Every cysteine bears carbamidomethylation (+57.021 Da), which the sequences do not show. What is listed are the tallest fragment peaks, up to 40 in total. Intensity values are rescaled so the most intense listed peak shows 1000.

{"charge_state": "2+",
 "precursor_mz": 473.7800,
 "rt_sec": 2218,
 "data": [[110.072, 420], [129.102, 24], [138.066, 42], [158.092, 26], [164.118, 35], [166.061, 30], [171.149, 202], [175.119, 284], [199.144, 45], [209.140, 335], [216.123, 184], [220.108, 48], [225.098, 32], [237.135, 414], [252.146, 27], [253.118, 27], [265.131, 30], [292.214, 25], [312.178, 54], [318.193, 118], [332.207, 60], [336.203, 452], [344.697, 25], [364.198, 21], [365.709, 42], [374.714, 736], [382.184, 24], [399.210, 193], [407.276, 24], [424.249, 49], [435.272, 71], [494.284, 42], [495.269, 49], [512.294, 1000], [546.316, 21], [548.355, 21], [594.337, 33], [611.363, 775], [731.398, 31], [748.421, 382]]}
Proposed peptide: VVHVLSHR
Confidence: 0.90
Theoretical neutral mass: 945.5508 Da | Precursor error: -5.7 ppm | Protein match: MTOR-associated protein MEAK7 (MEAK7, Q6P9B6) | Position in protein: 137-144 | Taxon: Homo sapiens | Neutral mass: 945.545 Da | Order not fixed by the main ion series: none
Identified fragments:
110.07  immonium H
158.09  y1-NH3
171.15  a2
175.12  y1
199.14  b2
209.14  VH-CO internal
225.10  SH internal
237.14  VH internal
312.18  y2
336.20  b3
365.71  y6-H2O(2+)
374.71  y6(2+)
382.18  y3-NH3
399.21  y3
407.28  a4
424.25  y7(2+)
435.27  b4
494.28  y4-H2O
495.27  y4-NH3
512.29  y4
548.36  b5
594.34  y5-NH3
611.36  y5
731.40  y6-NH3
748.42  y6

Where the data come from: Taxon: Homo sapiens. Peptides were fragmented with HCD.